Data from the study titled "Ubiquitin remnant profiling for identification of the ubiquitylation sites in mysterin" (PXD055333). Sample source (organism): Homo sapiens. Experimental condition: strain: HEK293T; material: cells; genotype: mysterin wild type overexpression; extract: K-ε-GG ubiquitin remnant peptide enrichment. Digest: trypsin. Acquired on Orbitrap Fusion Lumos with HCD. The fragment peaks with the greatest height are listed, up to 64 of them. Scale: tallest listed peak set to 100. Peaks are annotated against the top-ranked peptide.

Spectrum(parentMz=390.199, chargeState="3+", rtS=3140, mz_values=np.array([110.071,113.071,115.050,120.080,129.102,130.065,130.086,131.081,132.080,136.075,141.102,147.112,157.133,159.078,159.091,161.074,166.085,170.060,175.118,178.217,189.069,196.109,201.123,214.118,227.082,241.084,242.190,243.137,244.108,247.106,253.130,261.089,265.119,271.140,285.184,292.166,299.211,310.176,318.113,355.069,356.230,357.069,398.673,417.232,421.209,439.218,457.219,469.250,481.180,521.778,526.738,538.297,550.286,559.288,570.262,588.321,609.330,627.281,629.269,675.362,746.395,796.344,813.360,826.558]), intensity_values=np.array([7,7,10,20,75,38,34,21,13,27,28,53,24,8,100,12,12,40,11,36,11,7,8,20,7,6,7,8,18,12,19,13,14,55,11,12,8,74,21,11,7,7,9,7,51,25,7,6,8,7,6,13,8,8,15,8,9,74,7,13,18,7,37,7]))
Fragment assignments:
ion	m/z
y1 +K	147.112
y2 +Y	310.176
y3 +E	439.218
y4 +M	570.262
y5 +G	627.281
y6 +W	813.360
b2 +LK[GG]	356.230
y1-H2O	129.102
y1-NH3	130.086
y2-H2O	292.166
y3-H2O	421.209
y6-NH3^2	398.673
internal-GM-CO	161.074
internal-GM	189.069
internal-WG	244.108
internal-ME	261.089
internal-GME	318.113
imm. Y	136.075
imm. W	159.091
Candidate: LK[GG]WGMEYK
Estimated probability: 99%
PTMs: a diglycine remnant of ubiquitin on K2
Matched intensity: 52%
Cleavages seen: 6 of 7
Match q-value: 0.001
From protein: Small nuclear ribonucleoprotein F (SNRPF, P62306)
Position in protein: 23-30
Organism: Homo sapiens